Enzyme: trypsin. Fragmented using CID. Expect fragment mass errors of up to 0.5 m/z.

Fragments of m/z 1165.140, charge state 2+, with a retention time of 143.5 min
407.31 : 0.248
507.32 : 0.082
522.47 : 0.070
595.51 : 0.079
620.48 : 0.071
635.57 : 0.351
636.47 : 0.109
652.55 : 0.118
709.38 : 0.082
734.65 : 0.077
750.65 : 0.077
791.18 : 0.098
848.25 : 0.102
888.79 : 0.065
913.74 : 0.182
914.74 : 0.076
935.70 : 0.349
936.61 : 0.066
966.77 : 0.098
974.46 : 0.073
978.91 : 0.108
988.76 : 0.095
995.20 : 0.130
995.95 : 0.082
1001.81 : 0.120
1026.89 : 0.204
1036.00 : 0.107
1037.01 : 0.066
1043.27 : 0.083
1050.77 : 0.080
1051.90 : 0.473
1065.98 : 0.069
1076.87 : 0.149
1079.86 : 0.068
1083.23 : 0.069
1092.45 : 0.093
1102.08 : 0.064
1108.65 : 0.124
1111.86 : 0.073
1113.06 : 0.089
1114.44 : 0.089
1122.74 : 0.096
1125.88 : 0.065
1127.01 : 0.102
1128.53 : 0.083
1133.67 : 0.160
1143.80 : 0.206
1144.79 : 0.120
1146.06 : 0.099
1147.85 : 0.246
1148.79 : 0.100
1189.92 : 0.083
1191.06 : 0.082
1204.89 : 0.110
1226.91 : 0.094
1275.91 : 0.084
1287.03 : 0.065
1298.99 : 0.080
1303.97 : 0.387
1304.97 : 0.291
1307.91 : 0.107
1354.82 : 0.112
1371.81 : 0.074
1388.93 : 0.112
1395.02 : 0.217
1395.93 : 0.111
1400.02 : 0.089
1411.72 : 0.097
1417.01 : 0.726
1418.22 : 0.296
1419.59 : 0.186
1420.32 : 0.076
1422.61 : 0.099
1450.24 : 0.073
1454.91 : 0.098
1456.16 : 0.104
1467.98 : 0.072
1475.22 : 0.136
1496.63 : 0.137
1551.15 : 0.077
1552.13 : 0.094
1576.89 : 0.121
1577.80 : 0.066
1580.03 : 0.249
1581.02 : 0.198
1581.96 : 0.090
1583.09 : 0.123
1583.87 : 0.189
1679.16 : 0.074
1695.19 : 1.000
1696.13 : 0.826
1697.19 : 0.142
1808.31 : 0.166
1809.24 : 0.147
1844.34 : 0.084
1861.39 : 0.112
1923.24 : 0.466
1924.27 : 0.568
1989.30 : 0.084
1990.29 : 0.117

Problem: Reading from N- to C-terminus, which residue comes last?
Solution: Residue: lysine (K).

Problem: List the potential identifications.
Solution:
#1 NLIGAFYRPTAVIYDLDFLK (0.90)

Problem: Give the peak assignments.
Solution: {"522.47": "y4", "635.57": "y5", "636.47": "y5 M+1", "652.55": "b12^2", "750.65": "y6", "913.74": "y7", "914.74": "y7 M+1", "935.70": "b8", "936.61": "b8 M+1", "966.77": "y16^2", "995.20": "y17^2", "1036.00": "b18^2", "1051.90": "y18^2", "1092.45": "b19^2", "1125.88": "y9", "1204.89": "b11", "1275.91": "a12", "1287.03": "b12-NH3", "1303.97": "b12", "1304.97": "b12 M+1", "1395.02": "y12", "1395.93": "y12 M+1", "1400.02": "b13-NH3", "1417.01": "b13", "1551.15": "y13", "1552.13": "a14", "1580.03": "b14", "1581.02": "b14 M+1", "1695.19": "b15", "1696.13": "b15 M+1", "1808.31": "b16", "1809.24": "b16 M+1", "1923.24": "b17", "1924.27": "b17 M+1", "1989.30": "y17", "1990.29": "y17 M+1"}